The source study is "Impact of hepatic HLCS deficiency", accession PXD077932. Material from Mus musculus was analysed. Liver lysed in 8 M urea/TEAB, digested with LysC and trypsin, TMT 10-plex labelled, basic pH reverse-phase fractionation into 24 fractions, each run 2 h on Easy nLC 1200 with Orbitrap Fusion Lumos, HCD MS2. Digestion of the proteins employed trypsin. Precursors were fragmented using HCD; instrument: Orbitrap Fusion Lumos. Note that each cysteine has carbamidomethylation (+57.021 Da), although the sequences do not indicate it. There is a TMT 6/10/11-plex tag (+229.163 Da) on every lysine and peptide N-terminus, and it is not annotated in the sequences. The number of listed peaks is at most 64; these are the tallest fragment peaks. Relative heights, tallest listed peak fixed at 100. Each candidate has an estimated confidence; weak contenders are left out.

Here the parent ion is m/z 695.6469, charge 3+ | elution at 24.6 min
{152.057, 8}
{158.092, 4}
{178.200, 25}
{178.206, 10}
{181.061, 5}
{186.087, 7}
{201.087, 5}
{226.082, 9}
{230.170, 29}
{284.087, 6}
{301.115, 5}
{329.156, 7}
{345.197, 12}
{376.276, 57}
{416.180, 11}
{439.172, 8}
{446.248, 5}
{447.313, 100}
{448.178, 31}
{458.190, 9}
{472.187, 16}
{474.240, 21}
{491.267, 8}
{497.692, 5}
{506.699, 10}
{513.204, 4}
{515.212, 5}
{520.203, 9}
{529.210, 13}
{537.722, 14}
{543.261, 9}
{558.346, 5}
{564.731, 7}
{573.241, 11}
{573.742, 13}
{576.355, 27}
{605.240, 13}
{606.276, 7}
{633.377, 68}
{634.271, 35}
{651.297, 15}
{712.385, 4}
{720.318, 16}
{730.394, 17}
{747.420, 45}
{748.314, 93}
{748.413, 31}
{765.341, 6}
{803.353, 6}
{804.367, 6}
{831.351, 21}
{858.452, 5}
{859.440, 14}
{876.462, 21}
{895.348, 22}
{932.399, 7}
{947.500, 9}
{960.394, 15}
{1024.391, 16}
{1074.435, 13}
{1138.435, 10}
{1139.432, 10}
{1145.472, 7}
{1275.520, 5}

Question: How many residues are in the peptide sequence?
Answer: It has 14 residues.

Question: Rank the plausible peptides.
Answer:
1. DECNM[Oxidation]ENAENGEAK [99%]

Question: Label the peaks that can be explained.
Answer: 158.09 = int. NA-CO | 186.09 = int. NA | 201.09 = int. AE | 230.17 = cleaved tag | 301.12 = int. ENG | 345.20 = b_1 | 376.28 = y_1 | 446.25 = a_2 | 447.31 = y_2 | 474.24 = b_2 | 558.35 = y_3-H2O | 576.36 = y_3 | 606.28 = a_3 | 633.38 = y_4 | 634.27 = b_3 | 720.32 = a_4 | 730.39 = y_5-NH3 | 747.42 = y_5 | 748.31 = b_4 | 831.35 = b_5-CH4SO | 858.45 = y_6-H2O | 859.44 = y_6-NH3 | 876.46 = y_6 | 895.35 = b_5 | 947.50 = y_7 | 960.39 = b_6-CH4SO | 1024.39 = b_6 | 1074.44 = b_7-CH4SO | 1138.44 = b_7 | 1139.43 = b_7 M+1 | 1145.47 = b_8-CH4SO

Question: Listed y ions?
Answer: y1, y2, y3, y4, y5, y6 and y7.

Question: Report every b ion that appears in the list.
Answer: b1, b2, b3, b4, b5, b6 and b7.

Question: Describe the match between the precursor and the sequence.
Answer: Referenced to the computed m/z of 695.6470, the error is -0.2 ppm.